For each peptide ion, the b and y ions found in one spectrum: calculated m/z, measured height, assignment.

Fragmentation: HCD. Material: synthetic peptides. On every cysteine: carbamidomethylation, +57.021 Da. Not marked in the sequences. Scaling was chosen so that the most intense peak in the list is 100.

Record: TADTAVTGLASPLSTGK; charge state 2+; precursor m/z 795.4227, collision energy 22
147.113 = 2 [y1]
173.092 = 8 [b2]
204.134 = 10 [y2]
288.119 = 20 [b3]
305.182 = 12 [y3]
389.167 = 17 [b4]
392.214 = 15 [y4]
460.204 = 51 [b5]
505.298 = 1 [y5]
516.290 = 1 [y11²⁺]
559.272 = 64 [b6]
565.824 = 1 [y12²⁺]
601.343 = 1 [y13²⁺]
602.351 = 43 [y6]
651.867 = 3 [y14²⁺]
660.320 = 31 [b7]
689.383 = 76 [y7]
709.380 = 4 [y15²⁺]
717.341 = 12 [b8]
760.420 = 68 [y8]
830.425 = 24 [b9]
873.504 = 21 [y9]
901.463 = 25 [b10]
930.525 = 73 [y10]
988.495 = 10 [b11]
1031.573 = 100 [y11]
1130.642 = 40 [y12]
1198.631 = 3 [b13]
1201.679 = 11 [y13]
1285.663 = 2 [b14]
1302.726 = 3 [y14]
1386.711 = 1 [b15]
1417.753 = 2 [y15]
1443.733 = 1 [b16]

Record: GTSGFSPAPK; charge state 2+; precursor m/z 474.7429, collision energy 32
147.113 = 50 [y1]
159.076 = 54 [b2]
244.166 = 82 [y2]
315.203 = 9 [y3]
412.255 = 52 [y4]
499.287 = 58 [y5]
646.356 = 36 [y6]
703.377 = 56 [y7]
705.320 = 7 [b8]
790.409 = 100 [y8]

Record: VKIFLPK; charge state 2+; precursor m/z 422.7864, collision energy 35
147.113 = 19 [y1]
228.171 = 13 [b2]
244.166 = 100 [y2]
341.255 = 5 [b3]
357.250 = 15 [y3]
373.252 = 16 [y6²⁺]
488.323 = 1 [b4]
504.318 = 13 [y4]
601.407 = 3 [b5]
617.402 = 36 [y5]
745.497 = 13 [y6]

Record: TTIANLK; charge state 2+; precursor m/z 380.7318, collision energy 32
147.113 = 80 [y1]
203.103 = 35 [b2]
260.197 = 36 [y2]
279.684 = 3 [y5²⁺]
316.187 = 1 [b3]
374.240 = 31 [y3]
445.277 = 100 [y4]
558.361 = 86 [y5]
659.409 = 22 [y6]

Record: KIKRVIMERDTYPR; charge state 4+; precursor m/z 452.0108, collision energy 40
175.119 = 38 [y1]
242.186 = 5 [b2]
272.172 = 16 [y2]
370.281 = 1 [b3]
404.209 = 12 [y6²⁺]
435.235 = 7 [y3]
435.291 = 1 [b7²⁺]
468.730 = 3 [y7²⁺]
479.254 = 5 [y11³⁺]
521.952 = 47 [y12³⁺]
534.251 = 10 [y8²⁺]
536.283 = 24 [y4]
544.308 = 1 [b13³⁺]
559.647 = 100 [y13³⁺]
590.793 = 8 [y9²⁺]
640.327 = 14 [y10²⁺]
651.310 = 10 [y5]

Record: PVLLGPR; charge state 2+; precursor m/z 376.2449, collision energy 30
175.119 = 4 [y1]
197.128 = 31 [b2]
272.172 = 2 [y2]
310.213 = 9 [b3]
329.193 = 17 [y3]
423.297 = 1 [b4]
442.277 = 34 [y4]
555.361 = 100 [y5]
654.430 = 39 [y6]

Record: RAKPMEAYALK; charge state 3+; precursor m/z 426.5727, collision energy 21
147.113 = 80 [y1]
227.150 = 8 [b4²⁺]
228.146 = 3 [b2]
260.197 = 12 [y2]
283.171 = 3 [y5²⁺]
292.671 = 6 [b5²⁺]
331.234 = 8 [y3]
356.240 = 23 [b3]
357.192 = 18 [b6²⁺]
392.710 = 19 [b7²⁺]
461.739 = 34 [y8²⁺]
474.242 = 23 [b8²⁺]
494.297 = 18 [y4]
509.761 = 100 [b9²⁺]
525.786 = 3 [y9²⁺]
565.334 = 32 [y5]
566.303 = 58 [b10²⁺]
584.334 = 5 [b5]
694.377 = 38 [y6]
713.376 = 6 [b6]
784.413 = 6 [b7]
825.417 = 9 [y7]
922.470 = 3 [y8]
1018.514 = 10 [b9]

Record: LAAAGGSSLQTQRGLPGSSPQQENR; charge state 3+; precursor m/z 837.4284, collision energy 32
175.119 = 6 [y1]
185.128 = 64 [b2]
256.166 = 54 [b3]
289.162 = 9 [y2]
327.203 = 7 [b4]
384.224 = 2 [b5]
386.191 = 4 [y6²⁺]
418.204 = 2 [y3]
429.707 = 1 [y7²⁺]
441.246 = 1 [b6]
546.263 = 3 [y4]
550.260 = 24 [y10²⁺]
615.310 = 1 [b8]
649.844 = 2 [b14²⁺]
674.322 = 2 [y5]
713.363 = 3 [y13²⁺]
771.374 = 15 [y6]
777.393 = 5 [y14²⁺]
827.916 = 16 [y15²⁺]
858.406 = 5 [y7]
891.946 = 17 [y16²⁺]
945.438 = 5 [y8]
948.488 = 15 [y17²⁺]
992.004 = 20 [y18²⁺]
1002.460 = 7 [y9]
1035.520 = 16 [y19²⁺]
1064.031 = 31 [y20²⁺]
1085.559 = 5 [b12]
1092.541 = 100 [y21²⁺]
1099.513 = 49 [y10]
1128.060 = 55 [y22²⁺]
1163.578 = 43 [y23²⁺]
1199.097 = 13 [y24²⁺]
1212.597 = 1 [y11]
1269.618 = 4 [y12]
1298.681 = 2 [b14]
1411.765 = 4 [b15]